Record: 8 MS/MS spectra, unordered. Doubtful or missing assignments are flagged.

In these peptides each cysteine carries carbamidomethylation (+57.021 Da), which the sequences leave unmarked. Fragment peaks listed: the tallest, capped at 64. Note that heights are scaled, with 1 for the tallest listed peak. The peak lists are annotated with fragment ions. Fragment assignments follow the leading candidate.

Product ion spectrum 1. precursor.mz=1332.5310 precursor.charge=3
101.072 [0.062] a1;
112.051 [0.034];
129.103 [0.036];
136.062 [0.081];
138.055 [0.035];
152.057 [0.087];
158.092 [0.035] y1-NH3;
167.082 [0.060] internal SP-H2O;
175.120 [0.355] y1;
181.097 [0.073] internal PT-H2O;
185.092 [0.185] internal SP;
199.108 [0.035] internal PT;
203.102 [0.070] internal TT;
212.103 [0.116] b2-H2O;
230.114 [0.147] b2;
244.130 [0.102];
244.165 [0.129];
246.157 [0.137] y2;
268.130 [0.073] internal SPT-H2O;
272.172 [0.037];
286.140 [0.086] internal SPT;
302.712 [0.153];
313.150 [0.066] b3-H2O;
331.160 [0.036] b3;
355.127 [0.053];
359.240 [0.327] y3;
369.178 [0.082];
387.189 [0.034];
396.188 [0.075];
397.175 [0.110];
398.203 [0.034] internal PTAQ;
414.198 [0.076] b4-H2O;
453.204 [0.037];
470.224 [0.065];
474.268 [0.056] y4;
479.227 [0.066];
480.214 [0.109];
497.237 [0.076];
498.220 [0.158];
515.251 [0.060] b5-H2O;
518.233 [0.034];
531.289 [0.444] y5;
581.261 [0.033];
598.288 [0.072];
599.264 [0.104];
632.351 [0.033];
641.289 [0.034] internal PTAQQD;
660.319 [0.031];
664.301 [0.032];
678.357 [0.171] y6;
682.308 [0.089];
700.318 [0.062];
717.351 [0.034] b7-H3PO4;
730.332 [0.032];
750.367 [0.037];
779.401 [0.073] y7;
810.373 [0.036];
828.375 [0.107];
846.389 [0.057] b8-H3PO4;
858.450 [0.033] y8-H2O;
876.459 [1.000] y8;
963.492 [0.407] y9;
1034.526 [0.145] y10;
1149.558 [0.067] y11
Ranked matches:
#1 QTTTTTT(+79.97)EPTAQQDQESNDNNDDDDDASPTFGDLAR as its M+1 isotope, 0.20
#2 QTTTTTTEPTAQQDQES(+79.97)NDNNDDDDDASPTFGDLAR as its M+1 isotope, 0.10
#3 QTTTTT(+79.97)TEPTAQQDQESNDNNDDDDDASPTFGDLAR as its M+1 isotope, 0.10
#4 QTTT(+79.97)TTTEPTAQQDQESNDNNDDDDDASPTFGDLAR as its M+1 isotope, 0.10
These differ only in where the modification sits.

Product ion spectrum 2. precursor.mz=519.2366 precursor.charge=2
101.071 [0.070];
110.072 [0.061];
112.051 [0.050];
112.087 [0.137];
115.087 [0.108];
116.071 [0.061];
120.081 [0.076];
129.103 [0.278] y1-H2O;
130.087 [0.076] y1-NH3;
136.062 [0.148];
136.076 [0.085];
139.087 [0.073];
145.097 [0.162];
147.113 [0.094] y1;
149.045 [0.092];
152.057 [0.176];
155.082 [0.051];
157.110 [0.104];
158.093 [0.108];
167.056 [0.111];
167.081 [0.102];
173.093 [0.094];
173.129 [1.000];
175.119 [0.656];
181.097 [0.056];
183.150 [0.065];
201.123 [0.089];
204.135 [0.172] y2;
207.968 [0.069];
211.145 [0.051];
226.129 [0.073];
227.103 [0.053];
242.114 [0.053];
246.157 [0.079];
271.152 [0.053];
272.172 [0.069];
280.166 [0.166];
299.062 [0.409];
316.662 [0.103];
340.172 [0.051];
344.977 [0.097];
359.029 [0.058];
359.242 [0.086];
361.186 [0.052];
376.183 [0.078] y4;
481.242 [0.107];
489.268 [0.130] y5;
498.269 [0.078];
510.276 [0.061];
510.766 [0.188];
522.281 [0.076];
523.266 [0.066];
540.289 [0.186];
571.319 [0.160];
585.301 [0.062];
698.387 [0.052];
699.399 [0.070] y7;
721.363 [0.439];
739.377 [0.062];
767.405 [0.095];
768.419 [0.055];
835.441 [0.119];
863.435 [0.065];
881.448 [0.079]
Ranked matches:
#1 S(+79.97)GNPILGDGK, 0.85
Matched intensity: 11%; Cleavages seen: 5 of 9; Residues the ladder does not order: S1-N3, P4-I5, G7-D8

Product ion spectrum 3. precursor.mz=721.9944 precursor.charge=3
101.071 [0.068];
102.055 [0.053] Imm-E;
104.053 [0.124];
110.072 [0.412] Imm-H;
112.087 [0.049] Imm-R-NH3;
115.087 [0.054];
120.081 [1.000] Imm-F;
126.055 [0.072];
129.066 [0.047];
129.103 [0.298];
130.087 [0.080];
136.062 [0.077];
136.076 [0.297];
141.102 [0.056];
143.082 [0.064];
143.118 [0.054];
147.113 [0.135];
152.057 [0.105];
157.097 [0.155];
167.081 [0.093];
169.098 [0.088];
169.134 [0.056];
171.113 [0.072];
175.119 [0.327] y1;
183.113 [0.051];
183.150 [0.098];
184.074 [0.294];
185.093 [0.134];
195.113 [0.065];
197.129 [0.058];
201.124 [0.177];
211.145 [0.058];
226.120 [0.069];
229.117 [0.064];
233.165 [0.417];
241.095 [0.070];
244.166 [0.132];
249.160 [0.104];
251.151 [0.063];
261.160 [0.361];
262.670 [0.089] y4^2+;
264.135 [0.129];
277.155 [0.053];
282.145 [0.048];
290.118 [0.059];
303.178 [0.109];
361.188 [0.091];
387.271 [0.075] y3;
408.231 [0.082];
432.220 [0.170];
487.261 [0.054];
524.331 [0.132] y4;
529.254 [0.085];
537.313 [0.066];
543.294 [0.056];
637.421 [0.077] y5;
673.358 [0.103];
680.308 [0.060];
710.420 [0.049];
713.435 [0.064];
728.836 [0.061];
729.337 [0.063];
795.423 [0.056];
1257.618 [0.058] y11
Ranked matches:
#1 S(+79.97)TNGDTHLGGEDFDIHLVR as its M+1 isotope, 0.25
#2 ST(+79.97)NGDTHLGGEDFDIHLVR as its M+1 isotope, 0.15
#3 STNGDT(+79.97)HLGGEDFDIHLVR as its M+1 isotope, 0.10
These differ only in where the modification sits.

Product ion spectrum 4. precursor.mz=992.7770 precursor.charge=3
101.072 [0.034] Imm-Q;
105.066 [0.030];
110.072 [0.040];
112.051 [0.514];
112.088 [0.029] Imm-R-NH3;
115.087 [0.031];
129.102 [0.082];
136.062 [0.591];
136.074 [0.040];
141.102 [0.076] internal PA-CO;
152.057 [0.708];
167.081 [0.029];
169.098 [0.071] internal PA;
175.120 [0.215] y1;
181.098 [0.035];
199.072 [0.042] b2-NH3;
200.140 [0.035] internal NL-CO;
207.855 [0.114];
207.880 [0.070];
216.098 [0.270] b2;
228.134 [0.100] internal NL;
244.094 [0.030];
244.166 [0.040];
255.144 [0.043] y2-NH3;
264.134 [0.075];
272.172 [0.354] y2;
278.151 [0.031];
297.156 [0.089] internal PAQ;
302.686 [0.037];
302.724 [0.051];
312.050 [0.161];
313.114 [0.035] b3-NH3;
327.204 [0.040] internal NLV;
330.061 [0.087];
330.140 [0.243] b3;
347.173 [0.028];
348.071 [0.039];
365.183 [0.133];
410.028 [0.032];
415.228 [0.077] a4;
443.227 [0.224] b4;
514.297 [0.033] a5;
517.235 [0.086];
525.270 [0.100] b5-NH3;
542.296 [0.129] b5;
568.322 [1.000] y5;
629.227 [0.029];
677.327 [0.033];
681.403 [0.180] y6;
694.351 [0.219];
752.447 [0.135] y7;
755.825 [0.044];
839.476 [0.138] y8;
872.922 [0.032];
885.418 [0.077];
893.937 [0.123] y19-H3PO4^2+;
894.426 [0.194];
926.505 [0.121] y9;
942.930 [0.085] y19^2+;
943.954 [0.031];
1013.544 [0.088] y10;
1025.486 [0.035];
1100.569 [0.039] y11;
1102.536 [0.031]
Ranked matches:
#1 SQNLVST(+79.97)PPSTPSGTSSS(+79.97)SSSSALPAQPR as its M+1 isotope, 0.20
#2 SQNLVST(+79.97)PPSTPSGTSS(+79.97)SSSSSALPAQPR as its M+1 isotope, 0.15
#3 SQNLVS(+79.97)TPPSTPSGTSSS(+79.97)SSSSALPAQPR as its M+1 isotope, 0.10
#4 SQNLVST(+79.97)PPSTPSGTS(+79.97)SSSSSSALPAQPR as its M+1 isotope, 0.10
These differ only in where the modification sits.

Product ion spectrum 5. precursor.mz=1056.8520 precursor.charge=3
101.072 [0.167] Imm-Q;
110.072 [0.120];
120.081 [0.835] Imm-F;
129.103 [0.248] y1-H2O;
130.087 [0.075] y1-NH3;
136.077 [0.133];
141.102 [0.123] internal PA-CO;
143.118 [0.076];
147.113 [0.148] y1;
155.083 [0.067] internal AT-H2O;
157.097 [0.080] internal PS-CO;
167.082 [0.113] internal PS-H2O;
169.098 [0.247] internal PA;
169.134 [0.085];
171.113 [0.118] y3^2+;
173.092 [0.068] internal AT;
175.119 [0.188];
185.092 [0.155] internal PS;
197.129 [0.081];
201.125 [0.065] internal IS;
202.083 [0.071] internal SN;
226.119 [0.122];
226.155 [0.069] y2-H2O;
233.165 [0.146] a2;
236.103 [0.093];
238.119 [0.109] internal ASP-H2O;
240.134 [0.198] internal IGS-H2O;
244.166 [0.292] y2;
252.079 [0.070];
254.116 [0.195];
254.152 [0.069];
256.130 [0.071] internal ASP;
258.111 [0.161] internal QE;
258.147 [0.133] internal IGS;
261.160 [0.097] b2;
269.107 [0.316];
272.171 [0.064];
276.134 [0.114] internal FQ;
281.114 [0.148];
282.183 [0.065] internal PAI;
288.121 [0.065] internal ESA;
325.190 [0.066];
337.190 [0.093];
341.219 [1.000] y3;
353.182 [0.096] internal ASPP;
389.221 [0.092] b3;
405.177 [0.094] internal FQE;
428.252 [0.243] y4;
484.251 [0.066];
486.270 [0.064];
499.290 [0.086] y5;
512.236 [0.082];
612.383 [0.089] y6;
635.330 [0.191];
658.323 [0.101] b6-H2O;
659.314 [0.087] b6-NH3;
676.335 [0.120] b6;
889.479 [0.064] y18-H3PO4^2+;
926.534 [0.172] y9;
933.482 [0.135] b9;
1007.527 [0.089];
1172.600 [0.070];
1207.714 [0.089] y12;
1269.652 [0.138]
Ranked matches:
#1 LFQESAIGSADATPSSVMS(+79.97)PAISNILASPPK as its M+2 isotope, 0.70
#2 LFQESAIGSADATPSS(+79.97)VMSPAISNILASPPK as its M+2 isotope, 0.10
#3 LFQESAIGSADATPS(+79.97)SVMSPAISNILASPPK as its M+2 isotope, 0.05
These differ only in where the modification sits.

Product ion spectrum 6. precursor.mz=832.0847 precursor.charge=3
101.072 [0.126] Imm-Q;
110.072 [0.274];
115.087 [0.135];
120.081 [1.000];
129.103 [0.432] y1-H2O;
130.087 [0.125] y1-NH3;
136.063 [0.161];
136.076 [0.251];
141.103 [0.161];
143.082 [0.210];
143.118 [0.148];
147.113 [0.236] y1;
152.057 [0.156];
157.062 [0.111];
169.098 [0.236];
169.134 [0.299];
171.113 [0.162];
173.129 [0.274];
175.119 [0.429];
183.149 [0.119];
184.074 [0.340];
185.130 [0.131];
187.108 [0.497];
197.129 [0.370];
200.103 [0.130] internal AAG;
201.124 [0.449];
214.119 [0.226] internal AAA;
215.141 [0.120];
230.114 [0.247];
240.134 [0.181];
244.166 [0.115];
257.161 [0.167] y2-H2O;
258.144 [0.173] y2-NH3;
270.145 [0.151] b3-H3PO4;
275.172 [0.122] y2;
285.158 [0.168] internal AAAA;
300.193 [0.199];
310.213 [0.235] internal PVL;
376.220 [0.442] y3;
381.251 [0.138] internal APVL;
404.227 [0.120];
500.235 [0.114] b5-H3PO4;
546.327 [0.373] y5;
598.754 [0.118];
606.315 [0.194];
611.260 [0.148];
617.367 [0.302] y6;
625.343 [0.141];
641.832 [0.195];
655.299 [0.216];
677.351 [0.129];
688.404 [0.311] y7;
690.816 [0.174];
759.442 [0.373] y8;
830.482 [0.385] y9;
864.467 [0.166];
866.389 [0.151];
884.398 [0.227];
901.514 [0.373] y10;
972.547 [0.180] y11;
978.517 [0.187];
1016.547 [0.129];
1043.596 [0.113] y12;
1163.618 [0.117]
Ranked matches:
#1 TS(+79.97)VTEETTAPVLAAAAAAAAAGLTQK, 0.35
#2 TSVT(+79.97)EETTAPVLAAAAAAAAAGLTQK, 0.25
#3 T(+79.97)SVTEETTAPVLAAAAAAAAAGLTQK, 0.25
#4 TSVTEETT(+79.97)APVLAAAAAAAAAGLTQK, 0.05
These differ only in where the modification sits.

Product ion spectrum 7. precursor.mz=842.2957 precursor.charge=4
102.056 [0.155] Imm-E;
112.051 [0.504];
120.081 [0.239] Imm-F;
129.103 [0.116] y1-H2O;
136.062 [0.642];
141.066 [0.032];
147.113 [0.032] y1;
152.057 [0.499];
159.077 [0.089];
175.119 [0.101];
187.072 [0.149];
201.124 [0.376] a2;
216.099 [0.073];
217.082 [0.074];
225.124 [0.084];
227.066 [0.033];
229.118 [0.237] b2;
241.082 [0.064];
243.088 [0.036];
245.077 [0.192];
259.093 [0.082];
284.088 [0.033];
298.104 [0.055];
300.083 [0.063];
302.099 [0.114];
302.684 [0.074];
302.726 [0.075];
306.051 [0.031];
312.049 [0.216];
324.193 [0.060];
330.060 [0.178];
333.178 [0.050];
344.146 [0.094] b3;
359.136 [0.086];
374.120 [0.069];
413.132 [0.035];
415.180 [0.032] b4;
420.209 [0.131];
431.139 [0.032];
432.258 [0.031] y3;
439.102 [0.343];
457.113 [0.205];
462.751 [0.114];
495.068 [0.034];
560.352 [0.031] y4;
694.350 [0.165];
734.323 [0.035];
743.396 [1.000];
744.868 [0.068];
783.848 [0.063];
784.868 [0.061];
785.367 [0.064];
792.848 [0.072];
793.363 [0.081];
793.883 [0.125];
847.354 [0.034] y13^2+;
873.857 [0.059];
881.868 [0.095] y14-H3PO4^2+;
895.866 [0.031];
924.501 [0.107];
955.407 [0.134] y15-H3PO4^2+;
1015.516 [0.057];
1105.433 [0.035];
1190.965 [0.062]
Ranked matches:
#1 VEDADEEGDDS(+79.97)DFS(+79.97)DDEEEEEEEKREK as its M+2 isotope, 0.90
Matched intensity: 19%; Cleavages seen: 7 of 26; Residues the ladder does not order: V1-E2, D5-S14, D15-E23, R25-E26

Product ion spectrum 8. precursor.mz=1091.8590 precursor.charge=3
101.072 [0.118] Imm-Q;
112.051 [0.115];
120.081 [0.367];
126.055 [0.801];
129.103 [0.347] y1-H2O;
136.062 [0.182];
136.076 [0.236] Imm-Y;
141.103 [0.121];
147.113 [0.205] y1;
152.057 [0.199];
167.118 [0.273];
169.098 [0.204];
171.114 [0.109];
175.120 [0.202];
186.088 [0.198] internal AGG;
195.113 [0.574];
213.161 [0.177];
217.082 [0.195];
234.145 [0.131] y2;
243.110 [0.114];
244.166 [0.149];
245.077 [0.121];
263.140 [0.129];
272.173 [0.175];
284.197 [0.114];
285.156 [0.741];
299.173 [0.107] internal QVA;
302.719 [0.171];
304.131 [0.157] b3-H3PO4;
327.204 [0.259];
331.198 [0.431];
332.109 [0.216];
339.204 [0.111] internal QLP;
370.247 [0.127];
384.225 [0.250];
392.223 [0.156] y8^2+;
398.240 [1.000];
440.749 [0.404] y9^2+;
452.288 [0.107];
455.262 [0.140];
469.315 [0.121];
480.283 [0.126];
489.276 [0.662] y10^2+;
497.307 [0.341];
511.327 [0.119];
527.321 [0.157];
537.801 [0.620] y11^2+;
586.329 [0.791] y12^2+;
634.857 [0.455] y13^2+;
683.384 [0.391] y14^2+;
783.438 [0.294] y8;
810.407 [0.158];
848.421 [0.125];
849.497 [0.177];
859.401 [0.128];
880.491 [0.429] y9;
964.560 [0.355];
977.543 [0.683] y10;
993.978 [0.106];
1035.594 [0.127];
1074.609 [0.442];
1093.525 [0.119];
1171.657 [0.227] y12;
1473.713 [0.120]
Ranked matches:
#1 AYS(+79.97)VSNSGGLTSAGGYNQLPPPPPPPPQVAGSK as its M+1 isotope, 0.25
#2 AYSVS(+79.97)NSGGLTSAGGYNQLPPPPPPPPQVAGSK as its M+1 isotope, 0.20
#3 AYSVSNS(+79.97)GGLTSAGGYNQLPPPPPPPPQVAGSK as its M+1 isotope, 0.20
#4 AYSVSNSGGLTS(+79.97)AGGYNQLPPPPPPPPQVAGSK as its M+1 isotope, 0.10
These differ only in where the modification sits.

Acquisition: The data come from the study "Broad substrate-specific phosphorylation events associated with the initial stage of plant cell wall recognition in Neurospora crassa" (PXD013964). The biological material was derived from Neurospora crassa. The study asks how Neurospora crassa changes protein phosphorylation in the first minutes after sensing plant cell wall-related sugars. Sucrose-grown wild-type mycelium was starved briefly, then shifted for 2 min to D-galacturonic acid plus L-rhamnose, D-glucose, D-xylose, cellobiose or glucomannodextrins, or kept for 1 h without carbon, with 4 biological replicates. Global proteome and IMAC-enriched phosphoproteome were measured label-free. Peptides were generated by digestion with trypsin. Tandem mass spectra were obtained on Q Exactive.